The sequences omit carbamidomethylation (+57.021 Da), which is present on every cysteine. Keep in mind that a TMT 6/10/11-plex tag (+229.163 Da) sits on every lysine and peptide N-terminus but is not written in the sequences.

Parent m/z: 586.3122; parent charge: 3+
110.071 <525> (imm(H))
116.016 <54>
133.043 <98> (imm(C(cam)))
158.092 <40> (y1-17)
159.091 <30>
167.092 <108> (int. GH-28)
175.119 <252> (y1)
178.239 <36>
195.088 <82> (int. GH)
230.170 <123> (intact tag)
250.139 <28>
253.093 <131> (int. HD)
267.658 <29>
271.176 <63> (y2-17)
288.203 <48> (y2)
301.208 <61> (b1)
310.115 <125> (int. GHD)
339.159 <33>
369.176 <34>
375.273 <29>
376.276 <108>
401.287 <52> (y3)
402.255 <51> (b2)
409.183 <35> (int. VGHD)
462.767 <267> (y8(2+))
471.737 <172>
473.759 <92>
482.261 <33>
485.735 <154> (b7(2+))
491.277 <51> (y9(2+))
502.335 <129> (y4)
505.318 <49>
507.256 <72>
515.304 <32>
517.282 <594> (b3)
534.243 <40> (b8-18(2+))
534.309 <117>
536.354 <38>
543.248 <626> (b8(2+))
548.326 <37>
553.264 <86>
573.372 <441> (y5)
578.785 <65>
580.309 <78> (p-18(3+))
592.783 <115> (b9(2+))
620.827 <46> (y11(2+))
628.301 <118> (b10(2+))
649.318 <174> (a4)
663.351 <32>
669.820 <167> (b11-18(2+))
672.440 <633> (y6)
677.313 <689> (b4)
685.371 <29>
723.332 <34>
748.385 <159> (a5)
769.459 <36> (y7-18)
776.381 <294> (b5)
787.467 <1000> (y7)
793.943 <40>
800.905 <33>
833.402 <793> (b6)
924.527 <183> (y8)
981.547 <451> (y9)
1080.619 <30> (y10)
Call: ATDCVGHDVATLLR, confident
PTMs: only the fixed ones
Intensity explained: 87%
Bond coverage: 13 of 13
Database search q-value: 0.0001
Source protein: hexokinase (HK1, A0ABI7Y7U3)
Position in protein: 764-777
Organism: Felis catus
Residues whose order the peaks leave open: none

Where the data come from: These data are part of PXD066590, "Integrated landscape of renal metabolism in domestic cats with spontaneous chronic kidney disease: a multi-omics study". The sample was taken from Felis catus. The sample: material: kidney medulla. The proteins were cleaved with trypsin. The instrument used was Orbitrap Fusion Lumos.